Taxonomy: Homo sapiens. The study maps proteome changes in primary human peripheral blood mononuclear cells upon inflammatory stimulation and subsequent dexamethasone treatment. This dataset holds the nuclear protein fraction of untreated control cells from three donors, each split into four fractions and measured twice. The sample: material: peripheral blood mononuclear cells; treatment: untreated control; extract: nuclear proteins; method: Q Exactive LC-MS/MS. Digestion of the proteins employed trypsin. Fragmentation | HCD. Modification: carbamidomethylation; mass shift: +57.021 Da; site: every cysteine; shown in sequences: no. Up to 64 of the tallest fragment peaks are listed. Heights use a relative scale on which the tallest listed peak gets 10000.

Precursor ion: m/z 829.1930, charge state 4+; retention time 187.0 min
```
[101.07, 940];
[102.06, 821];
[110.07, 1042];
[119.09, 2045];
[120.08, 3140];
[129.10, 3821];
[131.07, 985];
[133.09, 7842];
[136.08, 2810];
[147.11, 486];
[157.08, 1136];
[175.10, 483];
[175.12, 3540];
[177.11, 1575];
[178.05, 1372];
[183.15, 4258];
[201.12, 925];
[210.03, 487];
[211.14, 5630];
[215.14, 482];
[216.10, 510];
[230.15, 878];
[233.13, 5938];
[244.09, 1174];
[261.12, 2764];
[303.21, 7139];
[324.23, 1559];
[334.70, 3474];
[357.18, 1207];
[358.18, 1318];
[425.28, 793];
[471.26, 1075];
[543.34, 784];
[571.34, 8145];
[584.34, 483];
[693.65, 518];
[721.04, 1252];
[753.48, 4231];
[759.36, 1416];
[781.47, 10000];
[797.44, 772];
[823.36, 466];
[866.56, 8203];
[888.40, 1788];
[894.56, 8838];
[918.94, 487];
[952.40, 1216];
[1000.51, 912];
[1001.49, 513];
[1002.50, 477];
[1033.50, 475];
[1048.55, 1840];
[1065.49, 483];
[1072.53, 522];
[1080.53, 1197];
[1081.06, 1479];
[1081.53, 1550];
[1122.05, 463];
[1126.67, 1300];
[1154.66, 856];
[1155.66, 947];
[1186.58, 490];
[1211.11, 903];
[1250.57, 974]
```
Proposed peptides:
1) RFPVAPLIPYPLITKEDINAIEM[Oxidation]EEDKR (good, 90%)
Chemical formula: C150H241N37O45S
Calculated mass: 3312.7428 Da
Mass error: +0.0 ppm
Backbone bonds with an ion: 11 of 27
Protein match: RNA-binding protein 25 (RBM25, P49756)
Residues: 247-274
Organism: Homo sapiens
Observed mass: 3312.743 Da
Order taken from the database: R1-A5, P9-I13, T14-I18, N19-A20, M23-D26
Peak assignments: y1 = 175.12, y2 = 303.21, y6 = 823.36, y7 = 952.40, y8 = 1065.49, y10 = 1250.57, y15++ = 918.94, b5 = 571.34, b6++ = 334.70, b7 = 781.47, b8 = 894.56, y6-CH4SO = 759.36, y7-CH4SO = 888.40, y8-CH4SO = 1001.49, y9-CH4SO = 1072.53, y10-CH4SO = 1186.58, a5 = 543.34, a7 = 753.48, a8 = 866.56, int PLI = 324.23, int PYP = 358.18, int PLIT = 425.28, int IPYP = 471.26, int PLIPY = 584.34, Imm-E = 102.06, Imm-F = 120.08, Imm-Y = 136.08